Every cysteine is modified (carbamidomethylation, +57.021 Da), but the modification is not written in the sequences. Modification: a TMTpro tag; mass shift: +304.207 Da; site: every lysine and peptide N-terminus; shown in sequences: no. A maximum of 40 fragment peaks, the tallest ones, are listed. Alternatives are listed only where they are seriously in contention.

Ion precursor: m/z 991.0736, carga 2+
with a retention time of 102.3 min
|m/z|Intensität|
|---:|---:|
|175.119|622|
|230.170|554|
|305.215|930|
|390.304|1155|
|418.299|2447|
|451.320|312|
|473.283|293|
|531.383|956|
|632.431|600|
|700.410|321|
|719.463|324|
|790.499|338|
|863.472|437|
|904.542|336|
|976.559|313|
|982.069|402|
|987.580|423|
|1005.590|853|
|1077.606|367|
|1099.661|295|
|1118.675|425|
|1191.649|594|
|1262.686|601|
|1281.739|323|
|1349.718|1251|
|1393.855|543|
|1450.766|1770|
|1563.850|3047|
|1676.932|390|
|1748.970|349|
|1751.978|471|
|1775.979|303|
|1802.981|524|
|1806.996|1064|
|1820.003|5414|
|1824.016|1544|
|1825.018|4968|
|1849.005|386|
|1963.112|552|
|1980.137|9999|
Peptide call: ILTSANTLYQVIANR
Confidence in the match: confident, 99%
Modified residues: only the fixed ones | Molecular formula: C82[13C]7H150N22[15N]2O26 | Calculated monoisotopic mass: 1980.1329 Da | Matched intensity: 41% | Bonds covered: 11 of 14 | Residues whose order the peaks leave open: Q10-V11, I12-N14
Fragment annotation: y1 at 175.119, y4 at 473.283, y6 at 700.410, y7 at 863.472, y8 at 976.559, y9 at 1077.606, y10 at 1191.649, y11 at 1262.686, y12 at 1349.718, y13 at 1450.766, y14 at 1563.850, b1 at 418.299, b2 at 531.383, b3 at 632.431, b4 at 719.463, b5 at 790.499, b6 at 904.542, b7 at 1005.590, b8 at 1118.675, b9 at 1281.739, b7-H2O at 987.580, a1 at 390.304, precursor-H2O++ at 982.069, intact tag at 305.215

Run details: The biological material was derived from Rattus norvegicus. Recorded for this sample: material: hippocampus; time: young adult (8 weeks old at start); tmt mix: ethanol gavage and water gavage rats; fraction: 1. Enzymatic digestion was performed using trypsin. Instrument = Q Exactive HF.